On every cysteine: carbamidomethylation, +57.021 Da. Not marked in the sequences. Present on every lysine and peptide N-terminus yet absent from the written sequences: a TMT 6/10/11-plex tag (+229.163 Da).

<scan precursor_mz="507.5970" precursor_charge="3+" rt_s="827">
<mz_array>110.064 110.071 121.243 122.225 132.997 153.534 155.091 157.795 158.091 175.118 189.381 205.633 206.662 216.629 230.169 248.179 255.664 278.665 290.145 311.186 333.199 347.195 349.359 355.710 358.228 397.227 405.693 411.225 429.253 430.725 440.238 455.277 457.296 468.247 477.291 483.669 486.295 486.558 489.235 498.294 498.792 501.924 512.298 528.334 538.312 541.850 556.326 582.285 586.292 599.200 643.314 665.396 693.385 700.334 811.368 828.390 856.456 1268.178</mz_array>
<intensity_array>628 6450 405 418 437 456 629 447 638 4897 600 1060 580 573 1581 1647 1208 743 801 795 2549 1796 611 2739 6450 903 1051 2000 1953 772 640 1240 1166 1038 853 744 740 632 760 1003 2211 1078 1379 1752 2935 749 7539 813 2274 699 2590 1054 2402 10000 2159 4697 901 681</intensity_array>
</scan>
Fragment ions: y1 = 175.118, y2 = 290.145, y4 = 489.235, y5 = 586.292, y6 = 643.314, y7 = 700.334, y8 = 828.390, y11++ = 582.285, b1 = 358.228, b2 = 455.277, b3 = 556.326, b4 = 693.385, b4++ = 347.195, b5++ = 411.225, b7++ = 468.247, y1-NH3 = 158.091, y8-NH3 = 811.368, y8-H2O++ = 405.693, b3-H2O = 538.312, b6-H2O++ = 430.725, a3 = 528.334, p-NH3+++ = 501.924, imm. H = 110.071, intact tag = 230.169
Top hit: QPTHQGGPAQDR (confidence 99%)
Molecular formula: C60[13C]4H102N21[15N]O21; Calculated mass: 1519.7694 Da; Precursor mass error: -0.2 ppm; Explained intensity: 67%; Order not shown by the fragments: A9-Q10

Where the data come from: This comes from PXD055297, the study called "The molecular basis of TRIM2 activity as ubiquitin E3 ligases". The study covers Homo sapiens and Mus musculus. Recorded for this sample: method: TMT isobaric labelling, high pH reversed-phase fractionation, nanoLC-MS/MS DDA; fraction: fraction 3. Protein cleavage by trypsin. The data were collected using HCD fragmentation.